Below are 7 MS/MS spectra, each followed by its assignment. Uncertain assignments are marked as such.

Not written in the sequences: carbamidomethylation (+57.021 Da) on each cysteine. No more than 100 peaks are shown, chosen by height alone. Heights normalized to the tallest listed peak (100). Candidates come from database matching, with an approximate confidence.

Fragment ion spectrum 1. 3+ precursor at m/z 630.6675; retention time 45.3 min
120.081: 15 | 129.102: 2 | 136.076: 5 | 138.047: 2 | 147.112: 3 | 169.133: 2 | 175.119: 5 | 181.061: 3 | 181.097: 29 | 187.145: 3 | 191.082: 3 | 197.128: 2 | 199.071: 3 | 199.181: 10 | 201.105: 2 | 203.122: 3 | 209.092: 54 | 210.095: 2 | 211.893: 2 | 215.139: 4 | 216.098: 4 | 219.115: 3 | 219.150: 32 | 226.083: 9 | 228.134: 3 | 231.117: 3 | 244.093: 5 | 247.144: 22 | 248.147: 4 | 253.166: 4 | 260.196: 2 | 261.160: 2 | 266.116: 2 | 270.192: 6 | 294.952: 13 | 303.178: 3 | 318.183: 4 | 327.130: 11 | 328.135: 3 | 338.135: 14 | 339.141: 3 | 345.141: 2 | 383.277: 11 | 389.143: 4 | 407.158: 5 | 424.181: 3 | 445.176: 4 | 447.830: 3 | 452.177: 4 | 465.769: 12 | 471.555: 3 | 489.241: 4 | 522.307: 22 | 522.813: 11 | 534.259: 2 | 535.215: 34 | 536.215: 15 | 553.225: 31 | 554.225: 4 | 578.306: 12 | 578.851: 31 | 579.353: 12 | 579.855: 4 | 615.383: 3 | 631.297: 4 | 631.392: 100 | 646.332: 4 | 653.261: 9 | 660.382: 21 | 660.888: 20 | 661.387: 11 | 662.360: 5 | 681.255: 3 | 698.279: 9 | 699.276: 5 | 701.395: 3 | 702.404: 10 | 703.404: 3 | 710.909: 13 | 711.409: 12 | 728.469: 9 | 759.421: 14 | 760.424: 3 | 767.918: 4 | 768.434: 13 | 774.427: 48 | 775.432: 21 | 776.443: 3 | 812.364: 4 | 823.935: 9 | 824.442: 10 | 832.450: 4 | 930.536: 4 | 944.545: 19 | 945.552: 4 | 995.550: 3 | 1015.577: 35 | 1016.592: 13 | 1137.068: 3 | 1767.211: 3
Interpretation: EPENTYILRPVFQQR, probability 99%
Interpreted peaks: y1 = 175.119, y2 = 303.178, y4 = 578.306, y6 = 774.427, y7 = 930.536, y7++ = 465.769, y8++ = 522.307, y9++ = 578.851, y10++ = 660.382, y11++ = 710.909, y13++ = 832.450, y12-NH3++ = 759.421, y13-NH3++ = 823.935, b2-H2O = 209.092, b3-H2O = 338.135, b4-H2O = 452.177, b5-H2O = 553.225, PV-CO internal = 169.133, PV internal = 197.128, NT internal = 216.098, VF-CO internal = 219.150, EN-H2O internal = 226.083, EN internal = 244.093, VF internal = 247.144, LR internal = 270.192, ENT-H2O internal = 327.130, ENT internal = 345.141, ILR internal = 383.277, imm. F = 120.081, imm. Y = 136.076, b2-H2O 13C = 210.095, VF internal 13C = 248.147, ENT-H2O internal 13C = 328.135, b3-H2O 13C = 339.141, y8++ 13C = 522.813, b5-H2O 13C = 554.225, y9++ 13C = 579.353, y9++ 13C2 = 579.855, y10++ 13C = 660.888, y10++ 13C2 = 661.387, y11++ 13C = 711.409, y6 13C = 775.432, y13-NH3++ 13C = 824.442

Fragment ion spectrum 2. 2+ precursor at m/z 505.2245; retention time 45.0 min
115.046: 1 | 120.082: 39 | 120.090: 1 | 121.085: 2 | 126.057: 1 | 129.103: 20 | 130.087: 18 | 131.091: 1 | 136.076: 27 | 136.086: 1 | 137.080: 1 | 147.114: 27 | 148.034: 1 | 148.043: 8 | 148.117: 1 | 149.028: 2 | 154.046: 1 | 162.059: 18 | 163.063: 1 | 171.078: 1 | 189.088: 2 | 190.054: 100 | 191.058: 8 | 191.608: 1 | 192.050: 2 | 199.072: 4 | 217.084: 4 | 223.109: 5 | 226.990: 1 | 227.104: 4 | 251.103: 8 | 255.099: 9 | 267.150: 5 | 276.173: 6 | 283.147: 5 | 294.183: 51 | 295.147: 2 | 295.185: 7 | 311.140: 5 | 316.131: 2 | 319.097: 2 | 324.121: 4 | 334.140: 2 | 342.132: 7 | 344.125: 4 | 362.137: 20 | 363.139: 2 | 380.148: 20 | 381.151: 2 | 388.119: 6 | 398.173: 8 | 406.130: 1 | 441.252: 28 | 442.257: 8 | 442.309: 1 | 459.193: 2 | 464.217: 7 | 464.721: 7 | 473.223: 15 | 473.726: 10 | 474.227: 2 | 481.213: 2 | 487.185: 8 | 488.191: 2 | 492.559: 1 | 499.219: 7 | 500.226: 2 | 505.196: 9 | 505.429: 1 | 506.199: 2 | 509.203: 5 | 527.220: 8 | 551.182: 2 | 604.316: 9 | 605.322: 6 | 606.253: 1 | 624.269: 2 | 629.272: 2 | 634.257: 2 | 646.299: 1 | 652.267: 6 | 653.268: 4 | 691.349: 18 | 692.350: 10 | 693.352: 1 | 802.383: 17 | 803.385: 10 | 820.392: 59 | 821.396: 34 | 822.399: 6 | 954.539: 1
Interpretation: [+42.0106]-M[+15.9949]ESYFFK, probability 99%
Interpreted peaks: y1 = 147.114, y2 = 294.183, y3 = 441.252, y4 = 604.316, y5 = 691.349, y6 = 820.392, b1 = 190.054, b2 = 319.097, b3 = 406.130, y1-H2O = 129.103, y1-NH3 = 130.087, y2-H2O = 276.173, y6-H2O = 802.383, b2-CH4SO = 255.099, b3-CH4SO = 342.132, b3-H2O = 388.119, b4-CH4SO = 505.196, b4-H2O = 551.182, b5-CH4SO = 652.267, a1 = 162.059, precursor-CH4SO++ = 473.223, ES-CO internal = 189.088, ES-H2O internal = 199.072, ES internal = 217.084, SY-CO internal = 223.109, SY internal = 251.103, FF-CO internal = 267.150, YF-CO internal = 283.147, FF internal = 295.147, YF internal = 311.140, ESY-H2O internal = 362.137, ESY internal = 380.148, SYF internal = 398.173, ESYF internal = 527.220, imm. F = 120.082, imm. Y = 136.076, imm. F 13C = 121.085, y1-NH3 13C = 131.091, imm. Y 13C = 137.080, y1 13C = 148.117, a1 13C = 163.063, b1 13C = 191.058, y2 13C = 295.185, ESY-H2O internal 13C = 363.139, ESY internal 13C = 381.151, y3 13C = 442.257, precursor-CH4SO++ 13C = 473.726, precursor-CH4SO++ 13C2 = 474.227, b4-CH4SO 13C = 506.199, y4 13C = 605.322, b5-CH4SO 13C = 653.268, y5 13C = 692.350, y5 13C2 = 693.352, y6-H2O 13C = 803.385, y6 13C = 821.396, y6 13C2 = 822.399

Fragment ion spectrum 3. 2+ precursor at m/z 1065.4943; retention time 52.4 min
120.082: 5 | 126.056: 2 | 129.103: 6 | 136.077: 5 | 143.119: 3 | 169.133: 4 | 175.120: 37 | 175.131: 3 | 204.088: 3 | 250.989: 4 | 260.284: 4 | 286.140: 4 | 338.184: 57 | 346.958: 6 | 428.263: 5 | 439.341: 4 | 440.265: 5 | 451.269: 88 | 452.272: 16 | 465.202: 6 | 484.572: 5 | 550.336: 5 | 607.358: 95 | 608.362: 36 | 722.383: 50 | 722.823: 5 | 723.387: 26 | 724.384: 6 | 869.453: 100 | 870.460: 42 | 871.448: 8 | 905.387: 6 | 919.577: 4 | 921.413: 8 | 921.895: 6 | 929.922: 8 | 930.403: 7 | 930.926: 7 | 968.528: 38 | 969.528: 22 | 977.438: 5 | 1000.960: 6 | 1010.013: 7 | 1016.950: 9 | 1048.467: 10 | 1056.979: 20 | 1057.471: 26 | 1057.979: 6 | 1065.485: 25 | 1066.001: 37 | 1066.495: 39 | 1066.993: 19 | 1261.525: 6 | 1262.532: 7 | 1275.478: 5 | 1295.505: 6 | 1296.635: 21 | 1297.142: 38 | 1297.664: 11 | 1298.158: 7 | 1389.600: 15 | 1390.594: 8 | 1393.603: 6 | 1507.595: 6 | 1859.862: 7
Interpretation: [+42.0106]-ICTAVEGDNCVFDGVIYR, probability 90%
Interpreted peaks: y1 = 175.120, y2 = 338.184, y3 = 451.269, y4 = 550.336, y5 = 607.358, y6 = 722.383, y7 = 869.453, y8 = 968.528, b11 = 1261.525, precursor-NH3++ = 1056.979, precursor++ = 1065.485, VEG internal = 286.140, imm. F = 120.082, imm. Y = 136.077, y3 13C = 452.272, y5 13C = 608.362, y6 13C = 723.387, y6 13C2 = 724.384, y7 13C = 870.460, y8 13C = 969.528, b11 13C = 1262.532

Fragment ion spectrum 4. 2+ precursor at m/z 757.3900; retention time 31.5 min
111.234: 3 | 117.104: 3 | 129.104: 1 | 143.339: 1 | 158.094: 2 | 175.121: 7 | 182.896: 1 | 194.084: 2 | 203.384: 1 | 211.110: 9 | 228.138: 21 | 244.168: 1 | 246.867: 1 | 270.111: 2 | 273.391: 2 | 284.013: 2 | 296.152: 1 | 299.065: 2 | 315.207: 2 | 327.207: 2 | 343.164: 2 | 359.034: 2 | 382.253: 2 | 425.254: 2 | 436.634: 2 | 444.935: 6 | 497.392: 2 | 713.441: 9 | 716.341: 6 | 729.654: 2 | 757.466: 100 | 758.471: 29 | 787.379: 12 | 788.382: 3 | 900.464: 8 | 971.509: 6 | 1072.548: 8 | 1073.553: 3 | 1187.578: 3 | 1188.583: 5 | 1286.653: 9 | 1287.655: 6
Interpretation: VQVDTALATSHTDR, probability 99%
Interpreted peaks: y1 = 175.121, y6 = 716.341, y7 = 787.379, y8 = 900.464, y9 = 971.509, y10 = 1072.548, y11 = 1187.578, y12 = 1286.653, b2 = 228.138, b3 = 327.207, y1-NH3 = 158.094, b2-NH3 = 211.110, QVD internal = 343.164, y7 13C = 788.382, y10 13C = 1073.553, y12 13C = 1287.655

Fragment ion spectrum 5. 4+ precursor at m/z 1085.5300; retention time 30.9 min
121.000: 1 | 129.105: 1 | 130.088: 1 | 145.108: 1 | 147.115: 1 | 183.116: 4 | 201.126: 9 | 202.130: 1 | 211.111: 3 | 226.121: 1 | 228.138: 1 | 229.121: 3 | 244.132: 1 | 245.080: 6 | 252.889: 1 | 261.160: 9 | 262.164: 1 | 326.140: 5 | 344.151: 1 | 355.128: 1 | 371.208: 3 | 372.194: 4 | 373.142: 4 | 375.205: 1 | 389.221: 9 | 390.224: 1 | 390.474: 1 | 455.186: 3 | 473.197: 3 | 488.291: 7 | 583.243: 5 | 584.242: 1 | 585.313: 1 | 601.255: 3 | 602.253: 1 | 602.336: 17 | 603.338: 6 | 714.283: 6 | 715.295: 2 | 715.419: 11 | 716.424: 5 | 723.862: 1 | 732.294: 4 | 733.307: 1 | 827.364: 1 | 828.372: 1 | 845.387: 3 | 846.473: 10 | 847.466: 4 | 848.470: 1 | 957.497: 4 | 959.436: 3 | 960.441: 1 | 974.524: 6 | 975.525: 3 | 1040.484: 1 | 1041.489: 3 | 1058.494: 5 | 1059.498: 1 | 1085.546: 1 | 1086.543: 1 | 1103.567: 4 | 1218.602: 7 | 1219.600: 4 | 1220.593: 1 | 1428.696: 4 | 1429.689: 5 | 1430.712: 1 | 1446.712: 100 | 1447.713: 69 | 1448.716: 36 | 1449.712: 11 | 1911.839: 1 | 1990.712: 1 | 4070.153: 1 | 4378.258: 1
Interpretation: MAACDPRHGRYLTVAAIFRGRM[+15.9949]SMKEVDEQMLNVQNK, probability 45% or MAACDPRHGRYLTVAAIFRGRMSM[+15.9949]KEVDEQMLNVQNK, probability 35% or M[+15.9949]AACDPRHGRYLTVAAIFRGRMSMKEVDEQMLNVQNK, probability 10%
Interpreted peaks, assuming the first: y1 = 147.115, y2 = 261.160, y3 = 389.221, y4 = 488.291, y5 = 602.336, y6 = 715.419, y7 = 846.473, y8 = 974.524, y9 = 1103.567, y10 = 1218.602, y12 = 1446.712, y12++ = 723.862, y1-H2O = 129.105, y1-NH3 = 130.088, y2-NH3 = 244.132, y3-H2O = 371.208, y3-NH3 = 372.194, y5-NH3 = 585.313, y8-NH3 = 957.497, y12-H2O = 1428.696, y12-NH3 = 1429.689, precursor++++ = 1085.546, TV-H2O internal = 183.116, TV internal = 201.126, EV-H2O internal = 211.111, LN internal = 228.138, EV internal = 229.121, DE internal = 245.080, EVD-H2O internal = 326.140, EVD internal = 344.151, DEQ-H2O internal = 355.128, DEQ internal = 373.142, EVDE internal = 473.197, TV internal 13C = 202.130, y2 13C = 262.164, y3 13C = 390.224, y5 13C = 603.338, y6 13C = 716.424, y8 13C = 975.525, y10 13C = 1219.600, y12 13C = 1447.713, y12 13C2 = 1448.716, y12 13C3 = 1449.712

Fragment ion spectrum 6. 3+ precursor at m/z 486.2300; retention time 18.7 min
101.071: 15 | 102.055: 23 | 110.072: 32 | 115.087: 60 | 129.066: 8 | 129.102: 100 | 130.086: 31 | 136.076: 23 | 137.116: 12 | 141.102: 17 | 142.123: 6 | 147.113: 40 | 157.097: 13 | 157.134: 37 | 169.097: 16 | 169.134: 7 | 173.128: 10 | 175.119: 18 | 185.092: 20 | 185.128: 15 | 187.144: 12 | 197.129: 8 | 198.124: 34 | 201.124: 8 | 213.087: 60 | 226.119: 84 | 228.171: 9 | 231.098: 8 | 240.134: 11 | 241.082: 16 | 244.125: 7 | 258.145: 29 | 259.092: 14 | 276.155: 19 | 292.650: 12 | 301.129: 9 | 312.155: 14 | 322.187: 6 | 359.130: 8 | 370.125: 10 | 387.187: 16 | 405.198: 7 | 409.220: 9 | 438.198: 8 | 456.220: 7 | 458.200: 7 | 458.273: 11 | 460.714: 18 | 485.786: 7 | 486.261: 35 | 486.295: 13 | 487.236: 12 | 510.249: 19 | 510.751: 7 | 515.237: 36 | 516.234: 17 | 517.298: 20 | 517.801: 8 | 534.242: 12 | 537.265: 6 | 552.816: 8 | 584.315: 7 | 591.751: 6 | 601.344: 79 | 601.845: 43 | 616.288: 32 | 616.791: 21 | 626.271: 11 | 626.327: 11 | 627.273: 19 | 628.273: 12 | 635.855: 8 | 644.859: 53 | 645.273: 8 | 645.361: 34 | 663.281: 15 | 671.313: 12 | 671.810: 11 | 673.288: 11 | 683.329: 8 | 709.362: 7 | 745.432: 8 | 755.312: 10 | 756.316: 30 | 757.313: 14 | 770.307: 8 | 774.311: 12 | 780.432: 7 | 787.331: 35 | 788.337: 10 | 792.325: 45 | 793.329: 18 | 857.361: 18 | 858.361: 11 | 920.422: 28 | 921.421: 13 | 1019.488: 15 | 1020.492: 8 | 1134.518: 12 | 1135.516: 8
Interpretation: PQPDVKEEEEEK, probability 99%
Interpreted peaks: y1 = 147.113, y2 = 276.155, y3 = 405.198, y4 = 534.242, y5 = 663.281, y6 = 792.325, y7 = 920.422, y7++ = 460.714, y8 = 1019.488, y8++ = 510.249, y9 = 1134.518, y10++ = 616.288, b2 = 226.119, b4 = 438.198, b5 = 537.265, y1-H2O = 129.102, y1-NH3 = 130.086, y2-H2O = 258.145, y3-H2O = 387.187, y5-H2O = 645.273, y6-H2O = 774.311, y11-H2O++ = 671.313, a2 = 198.124, PDV internal = 312.155, imm. Q = 101.071, imm. E = 102.055, y8++ 13C = 510.751, y10++ 13C = 616.791, y11-H2O++ 13C = 671.810, y6 13C = 793.329, y7 13C = 921.421, y8 13C = 1020.492, y9 13C = 1135.516

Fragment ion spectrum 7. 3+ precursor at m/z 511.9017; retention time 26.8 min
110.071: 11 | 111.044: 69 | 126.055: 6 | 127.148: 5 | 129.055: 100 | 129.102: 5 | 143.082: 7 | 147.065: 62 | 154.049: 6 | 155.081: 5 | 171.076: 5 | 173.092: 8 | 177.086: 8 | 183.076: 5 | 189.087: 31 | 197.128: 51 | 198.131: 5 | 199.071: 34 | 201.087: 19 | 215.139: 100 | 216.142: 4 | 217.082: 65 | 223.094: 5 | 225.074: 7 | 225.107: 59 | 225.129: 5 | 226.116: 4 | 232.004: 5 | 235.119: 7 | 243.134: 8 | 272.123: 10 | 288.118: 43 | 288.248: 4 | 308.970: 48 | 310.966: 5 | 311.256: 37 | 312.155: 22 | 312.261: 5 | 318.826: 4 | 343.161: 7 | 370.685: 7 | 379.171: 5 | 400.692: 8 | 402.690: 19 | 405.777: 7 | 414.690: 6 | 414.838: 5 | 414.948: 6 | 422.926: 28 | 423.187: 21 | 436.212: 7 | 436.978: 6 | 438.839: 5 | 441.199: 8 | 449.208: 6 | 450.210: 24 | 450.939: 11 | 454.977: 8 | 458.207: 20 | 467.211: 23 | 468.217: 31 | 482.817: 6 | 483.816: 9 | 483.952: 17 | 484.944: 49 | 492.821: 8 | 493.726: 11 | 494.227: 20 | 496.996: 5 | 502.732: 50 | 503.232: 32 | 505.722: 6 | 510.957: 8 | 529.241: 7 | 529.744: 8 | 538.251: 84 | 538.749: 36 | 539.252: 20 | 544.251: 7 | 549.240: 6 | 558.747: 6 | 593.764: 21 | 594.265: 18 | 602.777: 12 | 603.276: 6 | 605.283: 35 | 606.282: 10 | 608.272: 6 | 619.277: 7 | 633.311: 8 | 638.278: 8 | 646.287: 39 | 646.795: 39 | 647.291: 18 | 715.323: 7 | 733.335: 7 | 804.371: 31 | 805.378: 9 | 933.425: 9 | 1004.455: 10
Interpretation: ELSEAAEAQHGPHSA, probability 99%
Interpreted peaks: y2 = 177.086, y5 = 468.217, y6 = 605.283, y7 = 733.335, y8 = 804.371, y8++ = 402.690, y9 = 933.425, y9++ = 467.211, y10 = 1004.455, y10++ = 502.732, y11++ = 538.251, y12++ = 602.777, y13++ = 646.287, b2 = 243.134, y5-H2O = 450.210, y7-H2O = 715.323, y9-H2O++ = 458.207, y10-H2O++ = 493.726, y10-NH3++ = 494.227, y11-H2O++ = 529.241, y11-NH3++ = 529.744, y12-H2O++ = 593.764, b3-H2O = 312.155, b4-H2O = 441.199, a2 = 215.139, EAA internal = 272.123, SEA internal = 288.118, AAEA internal = 343.161, GPHS internal = 379.171, imm. H = 110.071, a2 13C = 216.142, y10++ 13C = 503.232, y11++ 13C = 538.749, y11++ 13C2 = 539.252, y12-H2O++ 13C = 594.265, y12++ 13C = 603.276, y6 13C = 606.282, y13++ 13C = 646.795, y13++ 13C2 = 647.291, y8 13C = 805.378

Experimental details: The sample comes from Homo sapiens. Fragmentation by HCD.